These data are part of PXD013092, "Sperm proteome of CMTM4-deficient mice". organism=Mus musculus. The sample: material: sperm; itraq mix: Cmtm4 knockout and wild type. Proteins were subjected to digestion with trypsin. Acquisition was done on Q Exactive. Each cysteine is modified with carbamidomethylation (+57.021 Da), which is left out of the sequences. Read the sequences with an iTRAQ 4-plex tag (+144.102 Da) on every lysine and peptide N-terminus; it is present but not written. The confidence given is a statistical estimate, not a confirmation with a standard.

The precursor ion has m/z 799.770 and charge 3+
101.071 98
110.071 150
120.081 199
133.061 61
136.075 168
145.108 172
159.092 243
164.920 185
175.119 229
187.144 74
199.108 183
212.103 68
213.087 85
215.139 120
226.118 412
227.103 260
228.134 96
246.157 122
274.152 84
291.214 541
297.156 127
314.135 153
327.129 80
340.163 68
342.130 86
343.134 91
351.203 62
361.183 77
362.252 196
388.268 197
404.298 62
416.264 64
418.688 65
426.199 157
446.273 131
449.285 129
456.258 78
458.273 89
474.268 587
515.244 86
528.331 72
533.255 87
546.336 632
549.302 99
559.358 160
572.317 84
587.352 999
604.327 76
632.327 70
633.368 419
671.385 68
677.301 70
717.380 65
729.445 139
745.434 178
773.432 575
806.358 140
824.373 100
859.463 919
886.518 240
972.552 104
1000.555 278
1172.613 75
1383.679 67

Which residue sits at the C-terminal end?
K, lysine.

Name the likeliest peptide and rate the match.
ESLLWINPQAELPESPSAK (prob. 0.99)

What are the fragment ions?
- immonium Q, 101.071
- cleaved tag, 145.108
- immonium W, 159.092
- int(PE-CO), 199.108
- int(NP), 212.103
- int(PQ), 226.118
- int(PE), 227.103
- int(IN), 228.134
- a1, 246.157
- b1, 274.152
- y1, 291.214
- int(PQA), 297.156
- int(PES), 314.135
- int(NPQ), 340.163
- b2, 361.183
- y2, 362.252
- int(PQAE), 426.199
- a3, 446.273
- y3, 449.285
- b3-H2O, 456.258
- b3, 474.268
- y4-H2O, 528.331
- y4, 546.336
- a4, 559.358
- b4, 587.352
- y5, 633.368
- a5, 745.434
- b5, 773.432
- y7, 859.463
- b6, 886.518
- y8, 972.552
- b7, 1000.555

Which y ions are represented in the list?
y1, y2, y3, y4, y5, y7 and y8.

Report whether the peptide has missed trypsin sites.
The peptide contains none.

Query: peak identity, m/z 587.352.
You are looking at b4 at m/z 587.352, which corresponds to the first 4 residues (ESLL), charge 1+.

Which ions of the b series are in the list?
b1, b2, b3, b4, b5, b6 and b7.